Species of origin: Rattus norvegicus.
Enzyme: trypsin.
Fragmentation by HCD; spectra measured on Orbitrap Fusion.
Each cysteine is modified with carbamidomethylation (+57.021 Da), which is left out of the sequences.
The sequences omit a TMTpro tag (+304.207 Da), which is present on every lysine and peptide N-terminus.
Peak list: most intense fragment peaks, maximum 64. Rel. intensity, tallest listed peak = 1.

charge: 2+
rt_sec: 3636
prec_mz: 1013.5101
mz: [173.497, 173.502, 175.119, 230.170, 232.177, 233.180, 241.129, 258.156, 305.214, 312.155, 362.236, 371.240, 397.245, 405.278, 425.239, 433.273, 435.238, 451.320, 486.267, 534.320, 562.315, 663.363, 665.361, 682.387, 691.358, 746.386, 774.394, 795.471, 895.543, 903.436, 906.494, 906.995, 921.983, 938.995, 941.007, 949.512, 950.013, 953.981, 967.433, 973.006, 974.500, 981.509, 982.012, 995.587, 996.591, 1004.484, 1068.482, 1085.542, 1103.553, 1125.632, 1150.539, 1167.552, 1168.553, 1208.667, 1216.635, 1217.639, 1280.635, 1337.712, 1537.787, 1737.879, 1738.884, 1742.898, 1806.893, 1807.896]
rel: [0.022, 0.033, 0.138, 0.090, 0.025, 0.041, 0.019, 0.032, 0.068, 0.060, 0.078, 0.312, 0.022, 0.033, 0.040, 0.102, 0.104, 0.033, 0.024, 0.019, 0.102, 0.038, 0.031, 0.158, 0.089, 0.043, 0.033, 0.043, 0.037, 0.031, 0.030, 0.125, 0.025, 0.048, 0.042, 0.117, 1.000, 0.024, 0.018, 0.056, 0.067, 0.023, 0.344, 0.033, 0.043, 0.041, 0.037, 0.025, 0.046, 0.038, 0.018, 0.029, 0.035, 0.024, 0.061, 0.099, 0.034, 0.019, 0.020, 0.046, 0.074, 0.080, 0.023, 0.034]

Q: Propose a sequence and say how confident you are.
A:
1. GAEEM[+15.9949]ETVIPVDIM[+15.9949]R (prob. 99%)

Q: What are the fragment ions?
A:
- y1, 175.119
- y2-CH4SO, 258.156
- whole tag, 305.214
- b1, 362.236
- y3-CH4SO, 371.240
- a2, 405.278
- b2, 433.273
- y3, 435.238
- y4-CH4SO, 486.267
- a3, 534.320
- b3, 562.315
- a4, 663.363
- y6-CH4SO, 682.387
- b4, 691.358
- y6, 746.386
- b5-CH4SO, 774.394
- y7-CH4SO, 795.471
- b6-CH4SO, 903.436
- b6, 967.433
- prec-CH4SO++, 981.509
- y9-CH4SO, 995.587
- b7-CH4SO, 1004.484
- b7, 1068.482
- b8-CH4SO, 1103.553
- b8, 1167.552
- b8 M+1, 1168.553
- b9-CH4SO, 1216.635
- b9, 1280.635

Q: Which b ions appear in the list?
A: b1, b2, b3, b4, b6, b7, b8 and b9.